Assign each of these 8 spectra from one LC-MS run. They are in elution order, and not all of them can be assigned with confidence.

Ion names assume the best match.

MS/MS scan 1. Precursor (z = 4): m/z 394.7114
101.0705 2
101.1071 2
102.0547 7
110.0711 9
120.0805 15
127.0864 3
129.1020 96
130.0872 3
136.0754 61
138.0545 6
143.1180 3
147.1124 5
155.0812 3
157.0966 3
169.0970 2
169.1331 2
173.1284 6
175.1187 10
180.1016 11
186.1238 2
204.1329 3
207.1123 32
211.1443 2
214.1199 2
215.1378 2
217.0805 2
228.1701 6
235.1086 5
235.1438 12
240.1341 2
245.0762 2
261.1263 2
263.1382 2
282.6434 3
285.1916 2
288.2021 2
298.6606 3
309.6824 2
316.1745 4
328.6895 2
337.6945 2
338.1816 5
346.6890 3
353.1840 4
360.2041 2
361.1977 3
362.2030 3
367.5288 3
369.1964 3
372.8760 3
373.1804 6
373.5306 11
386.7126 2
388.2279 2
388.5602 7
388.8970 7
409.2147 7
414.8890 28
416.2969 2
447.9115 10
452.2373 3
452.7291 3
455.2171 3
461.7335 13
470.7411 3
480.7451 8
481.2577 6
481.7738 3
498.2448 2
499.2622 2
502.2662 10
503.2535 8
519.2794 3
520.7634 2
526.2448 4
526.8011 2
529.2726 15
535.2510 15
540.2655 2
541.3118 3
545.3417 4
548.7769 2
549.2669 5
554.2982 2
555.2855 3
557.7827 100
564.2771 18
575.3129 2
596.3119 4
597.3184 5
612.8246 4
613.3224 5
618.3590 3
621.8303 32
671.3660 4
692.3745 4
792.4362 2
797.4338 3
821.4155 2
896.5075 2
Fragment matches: 557.7827 [y11++]; 136.0754 [imm Y]; 207.1123 [a2]; 621.8303 [y12++]; 414.8890 [y12+++]; 529.2726 [y10++]; 235.1438 [int. YV-CO]; 447.9115 [y13+++]; 175.1187 [y1]; 502.2662 [y14+++]; 480.7451 [y9++]; 102.0547 [imm E]; 228.1701 [int. VK]; 373.1804 [int. RES]; 235.1086 [b2]; 613.3224 [y12-NH3++]; 549.2669 [y11-NH3++]; 671.3660 [y13++]; 353.1840 [y10+++]; 612.8246 [y12-H2O++]; 127.0864 [int. GP-CO]; 155.0812 [int. GP]; 452.2373 [y8++]; 217.0805 [int. ES]; 548.7769 [y11-H2O++]; 575.3129 [y5]; 263.1382 [int. YV]; 186.1238 [int. KG]; 288.2021 [y2]; 285.1916 [int. VKG]; 520.7634 [y10-NH3++]; 101.1071 [imm K]
Proposed sequence: AYVKGPGN[+0.9840]GRESAIR, probable, 95%

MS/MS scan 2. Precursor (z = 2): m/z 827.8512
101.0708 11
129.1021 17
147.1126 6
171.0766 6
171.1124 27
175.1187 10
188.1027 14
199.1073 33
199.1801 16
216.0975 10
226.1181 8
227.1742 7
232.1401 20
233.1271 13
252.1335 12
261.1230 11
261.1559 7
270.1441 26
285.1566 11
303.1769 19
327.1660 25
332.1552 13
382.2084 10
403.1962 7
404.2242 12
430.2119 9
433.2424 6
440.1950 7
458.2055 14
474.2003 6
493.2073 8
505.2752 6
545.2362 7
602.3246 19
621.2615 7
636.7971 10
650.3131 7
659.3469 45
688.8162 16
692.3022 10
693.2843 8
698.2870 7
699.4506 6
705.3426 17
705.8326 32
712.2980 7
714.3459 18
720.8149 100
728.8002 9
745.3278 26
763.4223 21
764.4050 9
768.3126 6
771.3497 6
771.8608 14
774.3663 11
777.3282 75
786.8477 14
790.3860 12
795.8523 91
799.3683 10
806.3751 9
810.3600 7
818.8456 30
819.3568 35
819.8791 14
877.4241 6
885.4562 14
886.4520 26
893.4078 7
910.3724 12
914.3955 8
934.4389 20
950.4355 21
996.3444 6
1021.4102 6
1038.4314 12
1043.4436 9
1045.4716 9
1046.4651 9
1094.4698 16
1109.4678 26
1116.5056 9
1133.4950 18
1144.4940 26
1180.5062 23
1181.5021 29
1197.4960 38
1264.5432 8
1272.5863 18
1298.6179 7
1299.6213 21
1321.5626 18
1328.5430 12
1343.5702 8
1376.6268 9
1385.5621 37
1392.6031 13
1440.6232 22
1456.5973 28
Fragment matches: 795.8523 [precursor-CH4SO++]; 777.3282 [y16++]; 659.3469 [y7]; 1197.4960 [y12]; 1385.5621 [y14]; 199.1073 [b2]; 818.8456 [precursor-H2O++]; 1456.5973 [y15]; 171.1124 [a2]; 270.1441 [b3]; 745.3278 [y16-CH4SO++]; 327.1660 [b4]; 950.4355 [y10]; 232.1401 [y2]; 602.3246 [y6]; 303.1769 [y3]; 1321.5626 [y14-CH4SO]; 1133.4950 [y12-CH4SO]; 458.2055 [b5]; 1392.6031 [y15-CH4SO]; 404.2242 [y4]; 1328.5430 [y13]; 252.1335 [b3-H2O]; 175.1187 [y1]; 728.8002 [y15++]; 430.2119 [a5]; 806.3751 [y8]; 1046.4651 [y11-CH4SO]; 1264.5432 [y13-CH4SO]; 693.2843 [y14++]; 226.1181 [int. PAG]; 545.2362 [b6]; 893.4078 [y9]; 440.1950 [b5-H2O]; 505.2752 [y5]
Proposed sequence: TPAGMSC[+57.0215]GSM[+15.9949]GPTTAGR, likely, 80%; else TPAGM[+15.9949]SC[+57.0215]GSMGPTTAGR, unlikely, 15%
Positional isomers that this scan does not fully resolve.

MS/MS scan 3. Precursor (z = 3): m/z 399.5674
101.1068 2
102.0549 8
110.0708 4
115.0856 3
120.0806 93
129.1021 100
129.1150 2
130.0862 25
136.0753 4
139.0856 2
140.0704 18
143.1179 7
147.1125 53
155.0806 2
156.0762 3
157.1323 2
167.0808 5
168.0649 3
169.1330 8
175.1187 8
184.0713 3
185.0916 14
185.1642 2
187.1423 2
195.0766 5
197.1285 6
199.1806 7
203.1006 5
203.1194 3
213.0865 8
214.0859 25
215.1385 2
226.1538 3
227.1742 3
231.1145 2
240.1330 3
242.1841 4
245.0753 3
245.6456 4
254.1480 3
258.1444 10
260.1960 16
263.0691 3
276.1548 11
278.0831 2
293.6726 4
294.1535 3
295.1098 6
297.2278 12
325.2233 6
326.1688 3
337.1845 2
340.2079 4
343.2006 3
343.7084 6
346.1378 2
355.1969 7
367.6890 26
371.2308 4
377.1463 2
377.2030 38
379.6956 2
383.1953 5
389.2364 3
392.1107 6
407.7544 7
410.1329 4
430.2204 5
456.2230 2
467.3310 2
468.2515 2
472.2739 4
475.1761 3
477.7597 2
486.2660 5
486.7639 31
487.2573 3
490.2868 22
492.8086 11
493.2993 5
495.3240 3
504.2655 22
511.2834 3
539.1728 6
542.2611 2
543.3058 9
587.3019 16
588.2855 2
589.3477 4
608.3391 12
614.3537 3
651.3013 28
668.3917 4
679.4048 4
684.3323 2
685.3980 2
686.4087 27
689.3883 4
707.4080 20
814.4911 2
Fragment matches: 129.1021 [y1-H2O]; 147.1125 [y1]; 377.2030 [y3]; 686.4087 [y6]; 130.0862 [y1-NH3]; 490.2868 [y4]; 707.4080 [b7]; 185.0916 [a2]; 608.3391 [b6]; 492.8086 [y9++]; 276.1548 [y2]; 258.1444 [y2-H2O]; 213.0865 [b2]; 102.0549 [a1]; 355.1969 [a4]; 407.7544 [y7++]; 343.7084 [y6++]; 325.2233 [int. KPV]; 195.0766 [b2-H2O]; 383.1953 [b4]; 689.3883 [b7-H2O]; 589.3477 [y5]; 668.3917 [y6-H2O]; 245.6456 [y4++]; 472.2739 [y4-H2O]; 254.1480 [int. T[-18.0106]GL]; 511.2834 [b5]; 814.4911 [y7]; 101.1068 [imm K]
Proposed sequence: ET[-18.0106]GLKPVITEK, possible, 60%; else E[-18.0106]TGLKPVITEK, unlikely, 30%
Positional isomers that this scan does not fully resolve.

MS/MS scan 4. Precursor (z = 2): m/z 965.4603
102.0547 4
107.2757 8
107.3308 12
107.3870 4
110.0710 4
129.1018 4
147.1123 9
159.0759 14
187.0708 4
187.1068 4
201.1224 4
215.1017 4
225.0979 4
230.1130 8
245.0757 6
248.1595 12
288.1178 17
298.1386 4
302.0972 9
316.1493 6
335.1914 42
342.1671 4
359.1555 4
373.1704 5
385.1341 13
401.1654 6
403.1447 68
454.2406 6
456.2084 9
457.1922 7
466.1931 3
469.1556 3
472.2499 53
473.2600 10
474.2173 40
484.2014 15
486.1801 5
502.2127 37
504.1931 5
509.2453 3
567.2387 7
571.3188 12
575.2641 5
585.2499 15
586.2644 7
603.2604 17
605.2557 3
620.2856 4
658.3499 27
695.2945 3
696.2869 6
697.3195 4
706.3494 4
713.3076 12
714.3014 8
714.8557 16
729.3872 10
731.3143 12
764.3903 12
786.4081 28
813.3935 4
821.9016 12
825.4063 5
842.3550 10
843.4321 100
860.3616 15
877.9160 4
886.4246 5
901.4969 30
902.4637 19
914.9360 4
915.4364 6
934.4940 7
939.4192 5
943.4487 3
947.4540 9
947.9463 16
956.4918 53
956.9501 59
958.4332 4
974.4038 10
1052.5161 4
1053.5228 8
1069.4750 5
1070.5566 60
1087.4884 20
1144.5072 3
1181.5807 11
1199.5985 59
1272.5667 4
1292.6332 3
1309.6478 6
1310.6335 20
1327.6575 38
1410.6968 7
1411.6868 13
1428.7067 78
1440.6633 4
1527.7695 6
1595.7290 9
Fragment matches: 843.4321 [y9]; 1428.7067 [y14]; 403.1447 [b4]; 1070.5566 [y11]; 956.9501 [precursor-NH3++]; 1199.5985 [y12]; 472.2499 [y4]; 335.1914 [y3]; 474.2173 [a5]; 1327.6575 [y13]; 502.2127 [b5]; 786.4081 [y8]; 658.3499 [y6]; 1310.6335 [y13-NH3]; 1087.4884 [b10]; 603.2604 [b6]; 288.1178 [b3]; 714.8557 [y14++]; 860.3616 [b8]; 484.2014 [b5-H2O]; 585.2499 [b6-H2O]; 159.0759 [b2]; 385.1341 [b4-H2O]; 1411.6868 [y14-NH3]; 248.1595 [y2]; 731.3143 [b7]; 713.3076 [b7-H2O]; 571.3188 [y5]; 764.3903 [y15++]; 821.9016 [y16++]; 1181.5807 [y12-H2O]; 729.3872 [y7]; 842.3550 [b8-H2O]; 974.4038 [b9]; 302.0972 [int. GED]; 1595.7290 [b16]; 147.1123 [y1]; 1053.5228 [y11-NH3]; 230.1130 [int. TQ]; 1410.6968 [y14-H2O]; 1527.7695 [y15]; 316.1493 [int. DVT]; 915.4364 [y18++ isotope]; 454.2406 [y4-H2O]; 1309.6478 [y13-H2O]; 245.0757 [int. ED]; 401.1654 [int. GEDV]; 886.4246 [y17++]; 1069.4750 [b10-H2O]; 575.2641 [a6]; 914.9360 [y18++]; 359.1555 [int. TQE]; 201.1224 [int. VT]; 187.1068 [int. SV]; 129.1018 [y1-H2O]; 1440.6633 [b15-H2O]; 813.3935 [y16-NH3++]; 187.0708 [int. GE]; 102.0547 [imm E]; 1272.5667 [b13]; 298.1386 [int. DVT-H2O]; 215.1017 [int. DV]; 110.0710 [imm H]; 225.0979 [int. HS]; 706.3494 [y14-NH3++]; 877.9160 [y17-NH3++]; 1144.5072 [b11]
Proposed sequence: TGEDVTQENLGGASVHSTK, confident, 99%

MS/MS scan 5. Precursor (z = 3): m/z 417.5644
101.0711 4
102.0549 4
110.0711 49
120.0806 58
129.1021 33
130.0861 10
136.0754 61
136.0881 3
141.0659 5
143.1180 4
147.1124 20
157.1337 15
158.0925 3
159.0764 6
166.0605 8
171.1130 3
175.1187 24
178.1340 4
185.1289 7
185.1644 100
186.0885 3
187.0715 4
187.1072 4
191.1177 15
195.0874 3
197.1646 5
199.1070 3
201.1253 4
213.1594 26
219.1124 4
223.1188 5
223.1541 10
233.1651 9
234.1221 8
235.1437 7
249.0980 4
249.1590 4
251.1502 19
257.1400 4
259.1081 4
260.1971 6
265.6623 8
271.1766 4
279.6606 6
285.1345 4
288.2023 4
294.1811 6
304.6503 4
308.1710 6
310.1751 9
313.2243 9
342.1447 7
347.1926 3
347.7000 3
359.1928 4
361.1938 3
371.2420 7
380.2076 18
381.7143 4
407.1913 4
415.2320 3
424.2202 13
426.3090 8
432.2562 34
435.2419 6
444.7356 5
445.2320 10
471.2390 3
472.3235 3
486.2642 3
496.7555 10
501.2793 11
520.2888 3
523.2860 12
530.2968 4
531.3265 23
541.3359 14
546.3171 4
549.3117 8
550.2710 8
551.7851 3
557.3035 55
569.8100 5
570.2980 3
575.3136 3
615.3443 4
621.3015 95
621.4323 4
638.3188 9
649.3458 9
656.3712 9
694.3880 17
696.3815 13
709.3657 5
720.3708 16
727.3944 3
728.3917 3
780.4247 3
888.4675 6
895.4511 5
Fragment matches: 136.0754 [imm Y]; 129.1021 [y1-H2O]; 147.1124 [y1]; 541.3359 [b5]; 424.2202 [y3]; 523.2860 [y4]; 130.0861 [y1-NH3]; 310.1751 [y2]; 638.3188 [y5]; 313.2243 [b3]; 426.3090 [b4]; 407.1913 [y3-NH3]; 728.3917 [b7 isotope]; 727.3944 [b7]
Proposed sequence: KALLDADVNYK via the M+1 peak, confident, 98%

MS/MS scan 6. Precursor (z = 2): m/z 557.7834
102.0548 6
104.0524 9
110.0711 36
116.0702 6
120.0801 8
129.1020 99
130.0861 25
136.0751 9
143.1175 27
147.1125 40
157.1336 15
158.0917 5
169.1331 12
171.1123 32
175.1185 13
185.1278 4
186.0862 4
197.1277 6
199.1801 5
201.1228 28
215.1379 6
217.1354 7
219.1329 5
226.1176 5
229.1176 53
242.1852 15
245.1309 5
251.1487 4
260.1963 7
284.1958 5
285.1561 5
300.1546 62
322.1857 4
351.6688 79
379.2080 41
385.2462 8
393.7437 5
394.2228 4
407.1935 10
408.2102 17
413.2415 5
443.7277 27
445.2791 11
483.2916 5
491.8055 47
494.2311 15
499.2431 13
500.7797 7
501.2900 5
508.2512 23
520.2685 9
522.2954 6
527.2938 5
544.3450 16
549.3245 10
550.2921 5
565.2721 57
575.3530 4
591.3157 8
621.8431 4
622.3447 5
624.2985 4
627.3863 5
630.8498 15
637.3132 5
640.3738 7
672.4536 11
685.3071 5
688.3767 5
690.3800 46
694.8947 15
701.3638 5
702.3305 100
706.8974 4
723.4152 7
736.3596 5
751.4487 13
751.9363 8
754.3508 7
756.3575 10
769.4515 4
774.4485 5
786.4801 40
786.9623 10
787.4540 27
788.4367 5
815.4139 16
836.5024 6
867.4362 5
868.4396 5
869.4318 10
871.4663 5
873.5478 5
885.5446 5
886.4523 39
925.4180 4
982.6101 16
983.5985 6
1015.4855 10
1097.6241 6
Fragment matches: 702.3305 [y6]; 351.6688 [y6++]; 300.1546 [b3]; 565.2721 [y5]; 229.1176 [b2]; 379.2080 [y3]; 886.4523 [y8]; 110.0711 [imm H]; 201.1228 [a2]; 443.7277 [y8++]; 508.2512 [y9++]; 408.2102 [y7++]; 815.4139 [y7]; 157.1336 [int. AI-CO]; 494.2311 [y4]; 499.2431 [y9-H2O++]; 175.1185 [y1]; 1015.4855 [y9]; 869.4318 [y8-NH3]; 385.2462 [a4]; 120.0801 [imm F]; 102.0548 [imm E]; 413.2415 [b4]; 158.0917 [y1-NH3]; 868.4396 [y8-H2O]; 736.3596 [b7]; 685.3071 [y6-NH3]; 550.2921 [b5]; 322.1857 [int. AIH]; 251.1487 [int. IH]; 185.1278 [int. AI]
Proposed sequence: VEAIHADFGR, confident, 99%

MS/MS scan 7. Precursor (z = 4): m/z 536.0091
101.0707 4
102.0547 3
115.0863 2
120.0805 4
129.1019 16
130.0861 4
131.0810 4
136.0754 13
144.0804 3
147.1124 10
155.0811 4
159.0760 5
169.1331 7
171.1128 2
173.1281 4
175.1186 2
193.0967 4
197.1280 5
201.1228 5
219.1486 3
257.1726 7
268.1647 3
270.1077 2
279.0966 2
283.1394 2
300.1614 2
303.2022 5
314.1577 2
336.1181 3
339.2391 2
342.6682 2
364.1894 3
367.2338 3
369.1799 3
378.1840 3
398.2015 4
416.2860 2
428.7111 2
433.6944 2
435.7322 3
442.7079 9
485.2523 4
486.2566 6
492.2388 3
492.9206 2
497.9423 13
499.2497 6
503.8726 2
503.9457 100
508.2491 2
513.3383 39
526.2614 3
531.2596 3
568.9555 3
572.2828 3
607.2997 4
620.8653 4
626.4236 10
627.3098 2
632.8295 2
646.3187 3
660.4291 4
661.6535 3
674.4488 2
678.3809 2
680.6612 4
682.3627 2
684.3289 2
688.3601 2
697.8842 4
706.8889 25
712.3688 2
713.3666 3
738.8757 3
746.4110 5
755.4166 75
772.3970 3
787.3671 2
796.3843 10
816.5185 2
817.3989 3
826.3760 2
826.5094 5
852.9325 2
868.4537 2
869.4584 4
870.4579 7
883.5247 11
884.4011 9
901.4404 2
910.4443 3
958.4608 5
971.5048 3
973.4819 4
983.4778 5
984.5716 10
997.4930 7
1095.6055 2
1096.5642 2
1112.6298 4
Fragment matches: 129.1019 [y1-H2O]; 136.0754 [imm Y]; 147.1124 [y1]; 796.3843 [y13++]; 159.0760 [b2]; 130.0861 [y1-NH3]; 101.0707 [imm Q]; 680.6612 [y17+++]; 131.0810 [a2]; 607.2997 [y15+++]; 738.8757 [y12++]; 661.6535 [y16+++]; 531.2596 [y13+++]; 910.4443 [y15++]; 102.0547 [imm E]; 568.9555 [y14+++]; 646.3187 [y10++]; 852.9325 [y14++]; 901.4404 [y15-H2O++]; 492.9206 [y12+++]
Proposed sequence: TGYDLN[+0.9840]GKSEEEIRQIC[+57.0215]K, probable, 90%

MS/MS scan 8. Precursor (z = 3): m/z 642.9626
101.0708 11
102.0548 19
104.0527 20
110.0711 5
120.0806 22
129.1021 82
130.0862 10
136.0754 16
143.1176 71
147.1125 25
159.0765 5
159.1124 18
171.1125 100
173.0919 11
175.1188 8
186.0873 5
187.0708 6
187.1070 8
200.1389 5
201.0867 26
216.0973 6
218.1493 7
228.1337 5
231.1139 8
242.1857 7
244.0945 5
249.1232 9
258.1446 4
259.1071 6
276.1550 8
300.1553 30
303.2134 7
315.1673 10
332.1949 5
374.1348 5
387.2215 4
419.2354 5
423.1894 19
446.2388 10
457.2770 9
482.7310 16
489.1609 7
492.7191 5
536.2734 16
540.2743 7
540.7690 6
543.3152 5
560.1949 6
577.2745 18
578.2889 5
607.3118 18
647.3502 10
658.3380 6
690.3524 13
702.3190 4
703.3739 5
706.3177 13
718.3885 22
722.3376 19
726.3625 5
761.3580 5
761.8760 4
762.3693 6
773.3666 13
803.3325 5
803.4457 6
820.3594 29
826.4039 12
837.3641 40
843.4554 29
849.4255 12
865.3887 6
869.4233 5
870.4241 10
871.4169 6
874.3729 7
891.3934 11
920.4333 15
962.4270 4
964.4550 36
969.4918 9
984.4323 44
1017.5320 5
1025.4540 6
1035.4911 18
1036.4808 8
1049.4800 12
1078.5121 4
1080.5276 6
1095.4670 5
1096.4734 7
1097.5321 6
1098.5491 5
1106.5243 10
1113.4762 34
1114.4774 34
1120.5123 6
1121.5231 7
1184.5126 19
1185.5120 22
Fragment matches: 129.1021 [y1-H2O]; 964.4550 [b8]; 300.1553 [int. IDA]; 820.3594 [y7]; 147.1125 [y1]; 718.3885 [b6]; 104.0527 [imm M]; 102.0548 [imm E]; 577.2745 [y5]; 1035.4911 [b9]; 136.0754 [imm Y]; 482.7310 [b8++]; 706.3177 [y6]; 849.4255 [b7]; 891.3934 [y8]; 315.1673 [y3-NH3]; 647.3502 [b5]; 446.2388 [y4]; 1106.5243 [b10]; 130.0862 [y1-NH3]; 218.1493 [y2]; 874.3729 [y8-NH3]; 803.3325 [y7-NH3]; 200.1389 [y2-H2O]; 332.1949 [y3]; 419.2354 [b3]; 962.4270 [y9]
Proposed sequence: VYRIDAMDAANEMNNAK via the M+1 peak, confident, 99%

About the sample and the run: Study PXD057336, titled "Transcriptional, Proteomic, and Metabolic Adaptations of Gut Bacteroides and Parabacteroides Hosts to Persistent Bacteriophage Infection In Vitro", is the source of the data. Proteolytic enzyme: trypsin. Instrument = Orbitrap Exploris 480; fragmentation = HCD.